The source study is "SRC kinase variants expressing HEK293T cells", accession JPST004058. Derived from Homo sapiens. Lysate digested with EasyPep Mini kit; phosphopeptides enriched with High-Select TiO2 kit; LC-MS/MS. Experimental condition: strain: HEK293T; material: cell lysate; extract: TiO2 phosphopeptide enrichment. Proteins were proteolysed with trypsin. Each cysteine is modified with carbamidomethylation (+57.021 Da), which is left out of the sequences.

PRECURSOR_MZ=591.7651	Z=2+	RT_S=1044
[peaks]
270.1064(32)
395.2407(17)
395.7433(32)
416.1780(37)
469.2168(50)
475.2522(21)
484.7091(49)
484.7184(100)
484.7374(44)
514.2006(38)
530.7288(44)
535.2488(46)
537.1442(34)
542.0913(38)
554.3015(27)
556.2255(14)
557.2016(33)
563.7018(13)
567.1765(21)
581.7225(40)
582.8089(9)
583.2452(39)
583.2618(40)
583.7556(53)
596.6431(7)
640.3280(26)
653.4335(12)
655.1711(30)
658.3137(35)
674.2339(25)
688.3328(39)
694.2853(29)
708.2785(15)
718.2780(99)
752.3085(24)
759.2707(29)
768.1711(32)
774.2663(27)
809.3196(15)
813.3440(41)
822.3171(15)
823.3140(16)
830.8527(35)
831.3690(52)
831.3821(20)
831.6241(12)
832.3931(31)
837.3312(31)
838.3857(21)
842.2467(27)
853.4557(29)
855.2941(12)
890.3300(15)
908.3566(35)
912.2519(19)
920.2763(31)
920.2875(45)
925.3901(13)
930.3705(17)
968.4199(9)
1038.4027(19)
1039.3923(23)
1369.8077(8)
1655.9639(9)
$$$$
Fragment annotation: 416.1780 [y6^2], 475.2522 [y4], 484.7184 [y7^2], 557.2016 [internal IY(ph)EA], 583.2452 [precursor-17^2], 708.2785 [b5], 718.2780 [y5], 809.3196 [a6], 813.3440 [y6-18], 831.3690 [y6], 837.3312 [b6], 890.3300 [b7-18], 908.3566 [b7], 968.4199 [y7]
Match: DVHIY(ph)EAQK (confidence 0.99)
Modified residues: phosphorylation on Y5; Formula: C49H76N13O19P; Intensity explained: 28%; Bonds covered: 6 of 8; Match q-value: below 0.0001; Protein's organism: Homo sapiens; Observed mass: 1181.516 Da; Stretches of unproven order: D1-V2, Q8-K9